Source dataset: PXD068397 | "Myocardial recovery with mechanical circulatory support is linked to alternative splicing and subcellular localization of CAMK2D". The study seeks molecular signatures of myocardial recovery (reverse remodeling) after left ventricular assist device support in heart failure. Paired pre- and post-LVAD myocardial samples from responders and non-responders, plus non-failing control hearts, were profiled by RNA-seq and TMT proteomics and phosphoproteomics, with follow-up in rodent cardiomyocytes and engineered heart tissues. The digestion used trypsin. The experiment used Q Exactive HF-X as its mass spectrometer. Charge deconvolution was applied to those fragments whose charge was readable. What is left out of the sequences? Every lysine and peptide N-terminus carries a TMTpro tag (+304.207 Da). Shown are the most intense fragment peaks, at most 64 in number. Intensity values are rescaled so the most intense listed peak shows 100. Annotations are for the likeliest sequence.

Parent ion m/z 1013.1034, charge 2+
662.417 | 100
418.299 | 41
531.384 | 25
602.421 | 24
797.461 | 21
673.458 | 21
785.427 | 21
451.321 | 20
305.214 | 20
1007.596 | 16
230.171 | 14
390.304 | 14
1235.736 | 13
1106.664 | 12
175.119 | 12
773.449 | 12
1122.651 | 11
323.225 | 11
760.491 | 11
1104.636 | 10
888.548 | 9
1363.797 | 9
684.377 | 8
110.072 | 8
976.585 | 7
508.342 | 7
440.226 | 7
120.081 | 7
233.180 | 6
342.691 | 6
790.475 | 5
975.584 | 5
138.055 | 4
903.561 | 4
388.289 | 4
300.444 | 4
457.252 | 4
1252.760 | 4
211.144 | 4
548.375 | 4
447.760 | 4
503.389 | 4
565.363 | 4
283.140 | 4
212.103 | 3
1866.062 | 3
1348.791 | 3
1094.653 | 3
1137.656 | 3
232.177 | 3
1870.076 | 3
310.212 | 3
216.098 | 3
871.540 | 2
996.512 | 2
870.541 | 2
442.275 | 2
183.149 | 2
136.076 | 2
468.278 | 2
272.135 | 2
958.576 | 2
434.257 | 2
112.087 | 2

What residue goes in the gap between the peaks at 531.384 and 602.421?
The gap amounts to 71.037; the matching residue is alanine (A) at residue mass 71.037.

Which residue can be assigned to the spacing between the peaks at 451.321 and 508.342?
Spacing 57.021 -> glycine (G), residue mass 57.021.

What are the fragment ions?
451.321 → y1
508.342 → y2
565.363 → y3
662.417 → y4
790.475 → y5
903.561 → y6
1137.656 → y8
418.299 → b1
531.384 → b2
602.421 → b3
673.458 → b4
760.491 → b5
888.548 → b6
975.584 → b7
1122.651 → b8
1235.736 → b9
1363.797 → b10
773.449 → y5-NH3
870.541 → b6-H2O
1104.636 → b8-H2O
390.304 → a1
503.389 → a2
1094.653 → a8
212.103 → internal-PGG
216.098 → internal-SQ
283.140 → internal-QPG
120.081 → Imm-F
305.214 → tag ion
871.540 → b6-H2O iso1

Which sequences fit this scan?
LIAASQSFLQPGGK
Certainty: 99%

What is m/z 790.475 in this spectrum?
The peak at m/z 790.475 is assigned to y5, which represents the last 5 residues (QPGGK), charge 1+.

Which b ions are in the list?
b1, b2, b3, b4, b5, b6, b7, b8, b9 and b10.

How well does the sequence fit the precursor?
The mass error is +0.3 ppm, as the calculated m/z is 1013.1031.